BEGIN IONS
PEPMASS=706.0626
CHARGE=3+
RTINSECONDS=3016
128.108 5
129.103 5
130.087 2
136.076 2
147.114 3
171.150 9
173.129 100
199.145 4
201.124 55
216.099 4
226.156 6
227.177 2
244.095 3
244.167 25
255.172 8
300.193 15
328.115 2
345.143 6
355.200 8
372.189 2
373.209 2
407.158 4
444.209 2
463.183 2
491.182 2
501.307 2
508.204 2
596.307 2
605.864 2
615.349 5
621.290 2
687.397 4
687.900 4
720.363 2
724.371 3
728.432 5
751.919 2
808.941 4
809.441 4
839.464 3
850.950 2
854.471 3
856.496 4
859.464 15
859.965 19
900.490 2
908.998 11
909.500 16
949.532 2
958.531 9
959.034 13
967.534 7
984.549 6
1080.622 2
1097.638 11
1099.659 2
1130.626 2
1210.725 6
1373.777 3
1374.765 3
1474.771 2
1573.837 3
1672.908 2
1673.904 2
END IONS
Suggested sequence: SLVVTNEYLLQQLNKEPK (near certain)
Monoisotopic mass: 2115.1576 Da; Share of listed intensity explained: 90%; Organism: Homo sapiens; Order taken from the database: S1-L2
Peaks accounted for:
147.11 → y1
244.17 → y2
373.21 → y3
501.31 → y4
615.35 → y5
728.43 → y6
856.50 → y7
984.55 → y8
1097.64 → y9
1210.73 → y10
605.86 → y10²⁺
1373.78 → y11
687.40 → y11²⁺
751.92 → y12²⁺
808.94 → y13²⁺
859.46 → y14²⁺
909.00 → y15²⁺
958.53 → y16²⁺
201.12 → b2
300.19 → b3
129.10 → y1-H2O
130.09 → y1-NH3
226.16 → y2-H2O
355.20 → y3-H2O
839.46 → y7-NH3
967.53 → y8-NH3
850.95 → y14-NH3²⁺
900.49 → y15-NH3²⁺
949.53 → y16-H2O²⁺
173.13 → a2
171.15 → internal-VV-CO
199.15 → internal-VV
216.10 → internal-TN
227.18 → internal-LL
244.10 → internal-NE
345.14 → internal-TNE
372.19 → internal-NKE
407.16 → internal-NEY
444.21 → internal-VTNE
508.20 → internal-TNEY
136.08 → immonium Y
687.90 → y11²⁺ 13C
809.44 → y13²⁺ 13C
859.97 → y14²⁺ 13C
909.50 → y15²⁺ 13C
959.03 → y16²⁺ 13C

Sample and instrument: The material is from Homo sapiens. Proteins were digested with trypsin. Fragmentation was carried out by HCD.